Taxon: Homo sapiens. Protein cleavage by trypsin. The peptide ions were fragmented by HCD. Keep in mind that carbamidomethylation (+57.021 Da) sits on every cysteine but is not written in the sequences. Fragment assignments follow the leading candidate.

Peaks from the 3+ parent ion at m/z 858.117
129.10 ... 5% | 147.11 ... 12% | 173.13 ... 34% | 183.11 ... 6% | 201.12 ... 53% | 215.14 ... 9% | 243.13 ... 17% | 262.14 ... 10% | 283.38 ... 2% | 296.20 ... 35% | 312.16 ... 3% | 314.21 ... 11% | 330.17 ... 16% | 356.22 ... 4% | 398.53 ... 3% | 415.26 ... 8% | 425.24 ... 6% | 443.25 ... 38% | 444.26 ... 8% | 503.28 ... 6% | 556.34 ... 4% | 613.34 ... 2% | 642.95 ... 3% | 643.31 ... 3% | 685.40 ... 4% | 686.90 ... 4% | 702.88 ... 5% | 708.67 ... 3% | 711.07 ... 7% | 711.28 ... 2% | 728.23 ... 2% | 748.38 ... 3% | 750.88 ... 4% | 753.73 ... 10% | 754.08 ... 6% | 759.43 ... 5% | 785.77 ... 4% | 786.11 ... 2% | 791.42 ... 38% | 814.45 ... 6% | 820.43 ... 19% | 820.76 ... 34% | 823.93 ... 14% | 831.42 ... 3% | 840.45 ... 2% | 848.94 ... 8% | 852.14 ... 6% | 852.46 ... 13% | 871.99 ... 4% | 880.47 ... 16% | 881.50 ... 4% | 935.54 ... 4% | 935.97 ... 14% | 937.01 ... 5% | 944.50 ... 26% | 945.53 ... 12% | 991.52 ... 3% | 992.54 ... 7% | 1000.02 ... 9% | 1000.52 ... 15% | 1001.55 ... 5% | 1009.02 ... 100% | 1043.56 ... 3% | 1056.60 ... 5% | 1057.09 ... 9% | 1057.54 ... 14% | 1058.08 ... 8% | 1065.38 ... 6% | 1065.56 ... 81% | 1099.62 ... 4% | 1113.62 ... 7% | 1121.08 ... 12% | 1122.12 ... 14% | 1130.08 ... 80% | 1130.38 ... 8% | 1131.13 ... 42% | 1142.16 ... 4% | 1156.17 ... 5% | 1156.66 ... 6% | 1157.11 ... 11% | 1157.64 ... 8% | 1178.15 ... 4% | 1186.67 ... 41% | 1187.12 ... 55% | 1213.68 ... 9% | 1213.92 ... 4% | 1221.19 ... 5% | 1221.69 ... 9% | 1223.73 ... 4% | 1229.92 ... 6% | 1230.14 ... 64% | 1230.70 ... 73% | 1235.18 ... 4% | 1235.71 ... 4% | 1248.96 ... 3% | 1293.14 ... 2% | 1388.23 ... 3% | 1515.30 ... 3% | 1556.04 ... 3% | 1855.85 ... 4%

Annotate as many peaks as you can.
147.11 -> y1+ | 262.14 -> y2+ | 823.93 -> y14++ | 880.47 -> y15++ | 944.50 -> y16++ | 1009.02 -> y17++ | 1065.56 -> y18++ | 1130.08 -> y19++ | 753.73 -> y19+++ | 791.42 -> y20+++ | 1230.14 -> y21++ | 820.43 -> y21+++ | 201.12 -> b2+ | 314.21 -> b3+ | 443.25 -> b4+ | 129.10 -> y1-H2O+ | 1000.02 -> y17-H2O++ | 1121.08 -> y19-H2O++ | 183.11 -> b2-H2O+ | 296.20 -> b3-H2O+ | 173.13 -> a2+ | 215.14 -> internal TL | 243.13 -> internal LE | 330.17 -> internal SLE | 356.22 -> internal LEI | 820.76 -> y21+++ iso1 | 1000.52 -> y17-H2O++ iso1

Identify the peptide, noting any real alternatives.
LSLEIEQLELQRDSARQSTLDK
Estimated confidence: confident, 99%
Also possible: none close